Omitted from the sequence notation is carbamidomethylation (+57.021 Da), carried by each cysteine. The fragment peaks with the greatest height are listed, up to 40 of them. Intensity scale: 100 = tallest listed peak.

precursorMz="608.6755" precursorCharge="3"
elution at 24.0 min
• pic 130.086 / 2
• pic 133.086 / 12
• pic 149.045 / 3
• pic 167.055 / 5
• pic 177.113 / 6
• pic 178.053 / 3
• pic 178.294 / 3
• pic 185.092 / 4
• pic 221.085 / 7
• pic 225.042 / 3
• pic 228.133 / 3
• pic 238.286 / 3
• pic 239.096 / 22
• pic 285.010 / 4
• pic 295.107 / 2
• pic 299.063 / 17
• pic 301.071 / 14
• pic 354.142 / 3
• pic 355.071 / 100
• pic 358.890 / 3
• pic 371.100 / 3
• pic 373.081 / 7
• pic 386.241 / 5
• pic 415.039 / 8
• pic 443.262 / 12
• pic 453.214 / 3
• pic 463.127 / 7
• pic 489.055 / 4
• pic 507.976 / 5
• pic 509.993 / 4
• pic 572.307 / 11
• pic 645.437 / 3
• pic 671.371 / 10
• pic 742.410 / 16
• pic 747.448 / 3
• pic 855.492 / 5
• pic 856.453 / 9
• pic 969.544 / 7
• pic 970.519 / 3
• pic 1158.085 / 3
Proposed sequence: TTEPGVTGLLLAVEGPAAK, 0.90
Mods: none; Chemical formula: C81H138N20O27; Calculated monoisotopic mass: 1823.0040 Da; Explained intensity: 24%; Cleavages seen: 7 of 18
Peaks accounted for: [(742.410, "y8"), (443.262, "y5"), (572.307, "y6"), (671.371, "y7"), (856.453, "b9"), (969.544, "b10"), (386.241, "y4"), (855.492, "y9"), (185.092, "b2-H2O"), (130.086, "y1-NH3")]

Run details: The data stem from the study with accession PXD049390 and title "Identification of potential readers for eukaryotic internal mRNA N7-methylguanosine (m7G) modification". This sample is of Homo sapiens origin. The sample: strain: HepG2; material: cell lysate; extract: biotinylated RNA probe streptavidin pull-down; fraction: gel band 01. Cleavage enzyme: trypsin. Recorded on Orbitrap Fusion Lumos.